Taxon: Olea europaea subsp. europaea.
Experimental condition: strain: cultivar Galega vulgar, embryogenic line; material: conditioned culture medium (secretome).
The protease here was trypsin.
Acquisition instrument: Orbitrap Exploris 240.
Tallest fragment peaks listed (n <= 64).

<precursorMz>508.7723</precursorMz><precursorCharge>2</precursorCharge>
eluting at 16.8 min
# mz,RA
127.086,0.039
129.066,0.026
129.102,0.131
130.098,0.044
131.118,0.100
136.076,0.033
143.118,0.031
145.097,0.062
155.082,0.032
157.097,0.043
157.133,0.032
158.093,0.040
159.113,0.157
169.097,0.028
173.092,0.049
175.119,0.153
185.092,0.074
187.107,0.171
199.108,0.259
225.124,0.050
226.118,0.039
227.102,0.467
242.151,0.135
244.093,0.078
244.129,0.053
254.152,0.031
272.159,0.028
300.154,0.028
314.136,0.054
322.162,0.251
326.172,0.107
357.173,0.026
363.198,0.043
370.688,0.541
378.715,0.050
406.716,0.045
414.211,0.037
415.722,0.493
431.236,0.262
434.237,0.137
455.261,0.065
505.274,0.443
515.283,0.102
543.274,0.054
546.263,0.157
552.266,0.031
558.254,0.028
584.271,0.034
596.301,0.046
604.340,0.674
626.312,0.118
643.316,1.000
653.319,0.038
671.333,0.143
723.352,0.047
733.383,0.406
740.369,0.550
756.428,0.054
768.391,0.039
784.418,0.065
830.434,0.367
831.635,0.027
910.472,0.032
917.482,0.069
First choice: VSPEVAASTR (confidence 99%)
Precursor error: +0.2 ppm
Backbone bonds with an ion: 7 of 9
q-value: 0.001
Observed mass: 1015.530 Da
Peptide ends: one end was not made by the enzyme
Residues whose order the peaks leave open: V1-S2, S8-T9
Marked peaks: 158.093 [y1-NH3]; 159.113 [a2]; 169.097 [b2-H2O]; 175.119 [y1]; 187.107 [b2]; 242.151 [internal VAA]; 300.154 [internal EVA]; 314.136 [internal SPE]; 326.172 [internal PEV]; 363.198 [y3]; 406.716 [y8-H2O++]; 415.722 [y8++]; 434.237 [y4]; 505.274 [y5]; 604.340 [y6]; 733.383 [y7]; 830.434 [y8]